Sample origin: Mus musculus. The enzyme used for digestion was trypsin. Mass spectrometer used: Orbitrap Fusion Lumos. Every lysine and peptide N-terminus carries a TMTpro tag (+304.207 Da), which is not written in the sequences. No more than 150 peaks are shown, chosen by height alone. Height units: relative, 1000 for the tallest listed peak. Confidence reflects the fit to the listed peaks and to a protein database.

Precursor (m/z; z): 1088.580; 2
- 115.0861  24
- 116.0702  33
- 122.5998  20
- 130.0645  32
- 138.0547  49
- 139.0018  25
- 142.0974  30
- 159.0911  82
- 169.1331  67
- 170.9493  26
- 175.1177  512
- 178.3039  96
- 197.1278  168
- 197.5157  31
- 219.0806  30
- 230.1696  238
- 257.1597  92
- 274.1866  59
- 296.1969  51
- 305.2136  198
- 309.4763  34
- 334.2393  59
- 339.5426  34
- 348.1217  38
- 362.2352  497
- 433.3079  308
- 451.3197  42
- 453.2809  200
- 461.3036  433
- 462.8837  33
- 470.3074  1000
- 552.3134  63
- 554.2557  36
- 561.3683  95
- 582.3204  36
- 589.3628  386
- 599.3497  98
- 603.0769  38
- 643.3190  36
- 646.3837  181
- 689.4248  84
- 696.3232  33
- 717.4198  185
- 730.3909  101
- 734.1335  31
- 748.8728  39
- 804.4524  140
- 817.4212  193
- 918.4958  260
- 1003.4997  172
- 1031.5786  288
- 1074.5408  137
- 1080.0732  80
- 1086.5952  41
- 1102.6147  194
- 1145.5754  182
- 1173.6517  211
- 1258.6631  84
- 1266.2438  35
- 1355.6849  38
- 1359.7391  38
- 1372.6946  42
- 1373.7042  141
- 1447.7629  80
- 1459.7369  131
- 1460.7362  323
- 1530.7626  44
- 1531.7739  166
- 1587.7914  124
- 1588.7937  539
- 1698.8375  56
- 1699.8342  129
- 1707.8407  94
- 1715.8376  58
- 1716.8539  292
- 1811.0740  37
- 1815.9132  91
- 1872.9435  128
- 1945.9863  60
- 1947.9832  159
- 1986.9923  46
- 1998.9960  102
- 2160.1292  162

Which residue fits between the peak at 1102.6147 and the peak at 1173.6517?
Spacing 71.0370 -> alanine (A), residue mass 71.0371.

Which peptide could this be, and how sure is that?
1. GVQGASNLAAWSMEPVVR: 0.99

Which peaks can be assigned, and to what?
159.0911  W immonium
169.1331  internal-PV-CO
175.1177  y1
197.1278  internal-PV
219.0806  internal-SM
257.1597  y2-NH3
274.1866  y2
296.1969  internal-PVV
305.2136  whole tag
334.2393  a1
348.1217  internal-SME
362.2352  b1
433.3079  a2
453.2809  y4-NH3
461.3036  b2
470.3074  y4
561.3683  a3
582.3204  y5-NH3
589.3628  b3
599.3497  y5
646.3837  b4
689.4248  a5
717.4198  b5
730.3909  y6
804.4524  b6
817.4212  y7
918.4958  b7
1003.4997  y8
1031.5786  b8
1074.5408  y9
1080.0732  p-NH3++
1102.6147  b9
1145.5754  y10
1173.6517  b10
1258.6631  y11
1355.6849  y12-NH3
1359.7391  b11
1372.6946  y12
1459.7369  y13
1530.7626  y14
1587.7914  y15
1698.8375  y16-NH3
1715.8376  y16

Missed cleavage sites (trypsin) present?
None present.

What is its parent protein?
Perilipin-1 (Plin1, Q8CGN5), residues 61 to 78.

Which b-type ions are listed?
b1, b2, b3, b4, b5, b6, b7, b8, b9, b10 and b11.